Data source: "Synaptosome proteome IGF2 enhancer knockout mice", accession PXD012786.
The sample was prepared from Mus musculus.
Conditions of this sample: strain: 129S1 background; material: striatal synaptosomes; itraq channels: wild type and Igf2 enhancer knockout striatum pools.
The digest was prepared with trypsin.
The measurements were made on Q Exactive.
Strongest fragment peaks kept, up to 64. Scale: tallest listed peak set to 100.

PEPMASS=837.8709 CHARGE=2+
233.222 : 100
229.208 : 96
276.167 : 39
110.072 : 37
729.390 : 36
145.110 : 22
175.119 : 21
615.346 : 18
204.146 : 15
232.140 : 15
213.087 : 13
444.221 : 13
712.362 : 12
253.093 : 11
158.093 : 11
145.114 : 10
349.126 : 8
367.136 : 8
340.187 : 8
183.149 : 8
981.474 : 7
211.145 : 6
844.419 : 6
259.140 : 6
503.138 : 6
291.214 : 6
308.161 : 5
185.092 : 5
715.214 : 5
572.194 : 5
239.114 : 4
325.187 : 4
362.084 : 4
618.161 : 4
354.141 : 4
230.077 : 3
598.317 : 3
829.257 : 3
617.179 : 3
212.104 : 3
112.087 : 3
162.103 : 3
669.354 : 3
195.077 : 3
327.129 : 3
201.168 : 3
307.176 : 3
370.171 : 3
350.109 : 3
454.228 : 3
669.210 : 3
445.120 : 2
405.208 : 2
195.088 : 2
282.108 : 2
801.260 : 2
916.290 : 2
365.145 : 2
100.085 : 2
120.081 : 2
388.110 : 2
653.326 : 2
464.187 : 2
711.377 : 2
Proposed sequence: [iTRAQ4plex]-SPDC[Methylthio]THDNPLETR
Chance of being right: 99%
Mods: an iTRAQ 4-plex tag on the N-terminus and methylthio (MMTS) blocking on C4
Molecular formula: C64[13C]3H107N20[15N]O25S2
Bonds covered: 9 of 12
Organism: Mus musculus
Order not fixed by the main ion series: P2-D3, C4-T5, P9-L10
Fragment annotation: y1 (175.12) | y2 (276.17) | y3 (405.21) | y5 (615.35) | y6 (729.39) | y7 (844.42) | y8 (981.47) | b1 (232.14) | b3 (444.22) | y1-NH3 (158.09) | y2-NH3 (259.14) | y5-NH3 (598.32) | y6-H2O (711.38) | y6-NH3 (712.36) | a1 (204.15) | internal NPL (325.19) | internal DNP (327.13) | internal PLE (340.19) | internal THD (354.14) | internal PDC[Methylthio] (362.08) | internal HDN (367.14) | internal C[Methylthio]TH (388.11) | internal NPLE (454.23) | internal HDNP (464.19) | internal DC[Methylthio]TH (503.14) | internal PDC[Methylthio]THD (715.21) | imm. H (110.07) | imm. R-NH3 (112.09) | whole tag (145.11)